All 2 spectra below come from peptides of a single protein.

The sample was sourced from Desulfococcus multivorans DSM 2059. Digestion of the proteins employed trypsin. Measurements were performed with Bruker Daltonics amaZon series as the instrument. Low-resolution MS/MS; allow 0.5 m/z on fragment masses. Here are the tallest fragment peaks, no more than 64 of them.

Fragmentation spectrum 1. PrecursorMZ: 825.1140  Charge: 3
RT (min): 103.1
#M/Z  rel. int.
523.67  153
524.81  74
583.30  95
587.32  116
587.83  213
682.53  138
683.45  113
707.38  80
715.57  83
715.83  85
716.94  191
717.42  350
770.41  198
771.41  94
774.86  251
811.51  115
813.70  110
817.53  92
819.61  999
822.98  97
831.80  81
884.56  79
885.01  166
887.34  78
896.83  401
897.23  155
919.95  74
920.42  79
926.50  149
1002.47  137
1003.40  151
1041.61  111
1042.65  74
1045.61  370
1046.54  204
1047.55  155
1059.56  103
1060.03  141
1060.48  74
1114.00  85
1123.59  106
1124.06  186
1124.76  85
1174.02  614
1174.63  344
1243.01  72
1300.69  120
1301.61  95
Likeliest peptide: KVELLVEDDVC[+57.0215]KPEIATNTATK
Reliability: 0.99
Peak identities: 819.61 [y8], 1045.61 [y10], 587.32 [y11++], 716.94 [y13++], 774.86 [y14++], 896.83 [y16++], 1002.47 [y18++], 1124.06 [y20++], 583.30 [b5], 682.53 [b6], 811.51 [b7], 926.50 [b8], 1041.61 [b9], 1300.69 [b11], 884.56 [b15++], 920.42 [b16++], 822.98 [y15-H2O++], 887.34 [y16-H2O++], 1042.65 [b9 13C], 1046.54 [y10 13C], 1301.61 [b11 13C]

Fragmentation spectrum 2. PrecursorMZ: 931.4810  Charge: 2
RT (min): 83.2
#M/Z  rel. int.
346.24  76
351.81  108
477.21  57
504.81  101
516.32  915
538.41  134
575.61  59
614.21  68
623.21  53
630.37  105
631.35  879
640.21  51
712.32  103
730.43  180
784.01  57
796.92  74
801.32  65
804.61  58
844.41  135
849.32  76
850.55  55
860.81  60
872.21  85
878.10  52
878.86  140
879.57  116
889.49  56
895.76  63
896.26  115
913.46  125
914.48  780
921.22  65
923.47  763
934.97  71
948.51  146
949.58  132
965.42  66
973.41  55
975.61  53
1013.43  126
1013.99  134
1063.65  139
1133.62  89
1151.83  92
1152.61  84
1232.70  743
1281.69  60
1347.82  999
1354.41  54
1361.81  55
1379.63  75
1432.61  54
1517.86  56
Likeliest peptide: AAELVVEHVNAVNGINGR
Reliability: 0.99
Peak identities: 346.24 [y3], 516.32 [y5], 630.37 [y6], 914.48 [y9], 1013.43 [y10], 896.26 [y17++], 712.32 [b7], 948.51 [b9], 1133.62 [b11], 1232.70 [b12], 844.41 [b17++], 631.35 [y12-H2O++], 1361.81 [y13-NH3], 730.43 [y14-H2O++], 923.47 [parent-NH3++]

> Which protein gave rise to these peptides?
Branched-chain amino acid ABC transporter periplasmic protein (dsmv_0753, S7UUK5).

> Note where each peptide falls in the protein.
AAELVVEHVNAVNGINGR (54-71), KVELLVEDDVCKPEIATNTATK (72-93).

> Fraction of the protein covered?
40 of 379 residues covered (11%).